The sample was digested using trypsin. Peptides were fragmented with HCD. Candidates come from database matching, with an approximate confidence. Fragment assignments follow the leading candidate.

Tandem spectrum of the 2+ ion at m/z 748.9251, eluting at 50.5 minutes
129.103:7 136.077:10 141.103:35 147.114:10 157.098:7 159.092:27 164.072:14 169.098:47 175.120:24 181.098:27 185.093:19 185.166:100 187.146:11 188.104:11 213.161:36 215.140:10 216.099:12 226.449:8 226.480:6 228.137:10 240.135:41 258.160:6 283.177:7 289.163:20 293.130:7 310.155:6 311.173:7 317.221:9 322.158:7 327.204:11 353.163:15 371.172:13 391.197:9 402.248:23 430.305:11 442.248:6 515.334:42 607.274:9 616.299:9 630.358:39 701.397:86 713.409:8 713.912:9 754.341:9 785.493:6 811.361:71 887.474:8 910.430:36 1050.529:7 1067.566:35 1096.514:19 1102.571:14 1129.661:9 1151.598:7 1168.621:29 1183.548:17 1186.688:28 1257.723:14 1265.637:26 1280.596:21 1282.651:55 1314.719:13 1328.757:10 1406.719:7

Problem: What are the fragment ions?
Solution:
- y1 +K, 147.114
- y3 +GI, 317.221
- y4 +L, 430.305
- y7 +NQI, 785.493
- y11, 1129.661
- y12 +G, 1186.688
- y13 +A, 1257.723
- y14 +A, 1328.757
- y15++ +P, 713.409
- b2 +AP, 169.098
- b3 +A, 240.135
- b4 +A, 311.173
- y1-H2O, 129.103
- b12-NH3, 1050.529
- a2, 141.103
- a4, 283.177
- y15++ isotope, 713.912

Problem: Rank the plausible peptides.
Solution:
#1 APAAGGSSINQILGIK 99%

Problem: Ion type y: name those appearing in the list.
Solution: y1, y3, y4, y7, y11, y12, y13, y14 and y15.